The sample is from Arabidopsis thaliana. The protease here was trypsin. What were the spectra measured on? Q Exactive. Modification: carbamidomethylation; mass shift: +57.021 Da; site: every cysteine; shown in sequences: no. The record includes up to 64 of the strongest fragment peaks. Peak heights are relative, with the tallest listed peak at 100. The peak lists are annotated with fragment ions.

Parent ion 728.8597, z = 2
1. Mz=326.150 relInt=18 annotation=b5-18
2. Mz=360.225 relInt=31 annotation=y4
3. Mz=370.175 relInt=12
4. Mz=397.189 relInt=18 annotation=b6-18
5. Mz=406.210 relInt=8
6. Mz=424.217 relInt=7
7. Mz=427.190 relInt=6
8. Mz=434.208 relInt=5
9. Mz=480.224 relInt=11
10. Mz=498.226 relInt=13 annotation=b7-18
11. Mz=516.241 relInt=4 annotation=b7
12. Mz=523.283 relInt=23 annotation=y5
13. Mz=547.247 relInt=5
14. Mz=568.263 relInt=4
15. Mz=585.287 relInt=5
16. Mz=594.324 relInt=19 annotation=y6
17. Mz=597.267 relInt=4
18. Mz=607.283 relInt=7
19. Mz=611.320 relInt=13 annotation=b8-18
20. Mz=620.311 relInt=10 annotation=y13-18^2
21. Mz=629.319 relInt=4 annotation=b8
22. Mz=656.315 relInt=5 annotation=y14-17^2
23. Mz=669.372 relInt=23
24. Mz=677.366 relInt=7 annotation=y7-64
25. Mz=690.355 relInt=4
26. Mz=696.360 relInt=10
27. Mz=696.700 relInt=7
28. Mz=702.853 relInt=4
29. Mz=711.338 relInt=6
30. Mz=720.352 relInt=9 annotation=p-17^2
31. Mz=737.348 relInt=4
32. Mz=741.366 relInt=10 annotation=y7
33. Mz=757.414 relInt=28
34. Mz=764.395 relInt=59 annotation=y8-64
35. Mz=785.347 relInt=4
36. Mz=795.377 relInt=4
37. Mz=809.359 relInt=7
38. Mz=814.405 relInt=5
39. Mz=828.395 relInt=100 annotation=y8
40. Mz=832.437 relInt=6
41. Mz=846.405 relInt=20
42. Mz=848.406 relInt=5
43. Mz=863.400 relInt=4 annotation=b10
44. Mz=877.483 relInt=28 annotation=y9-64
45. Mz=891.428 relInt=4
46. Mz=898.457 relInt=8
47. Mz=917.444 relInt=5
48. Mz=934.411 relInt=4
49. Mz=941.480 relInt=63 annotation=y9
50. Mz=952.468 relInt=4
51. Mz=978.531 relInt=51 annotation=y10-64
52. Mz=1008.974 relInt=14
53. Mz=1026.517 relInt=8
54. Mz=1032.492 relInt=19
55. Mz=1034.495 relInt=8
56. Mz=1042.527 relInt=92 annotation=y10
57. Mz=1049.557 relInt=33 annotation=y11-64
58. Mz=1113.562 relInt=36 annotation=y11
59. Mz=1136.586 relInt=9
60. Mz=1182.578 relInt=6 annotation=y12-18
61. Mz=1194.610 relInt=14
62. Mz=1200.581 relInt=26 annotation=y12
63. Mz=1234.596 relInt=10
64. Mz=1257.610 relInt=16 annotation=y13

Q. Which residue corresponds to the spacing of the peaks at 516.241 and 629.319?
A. Delta = 113.078; match: leucine or isoleucine (L/I) (residue mass 113.084).

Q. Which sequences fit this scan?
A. AGAGSATLSM[Oxidation]AYAAAK (secure, 99%)

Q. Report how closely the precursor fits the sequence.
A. +1.4 ppm, based on a calculated m/z of 728.8587.

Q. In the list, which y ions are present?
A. y4, y5, y6, y7, y8, y9, y10, y11, y12 and y13.

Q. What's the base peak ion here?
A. You are looking at y8 at m/z 828.395, which corresponds to the last 8 residues (SMAYAAAK), charge 1+.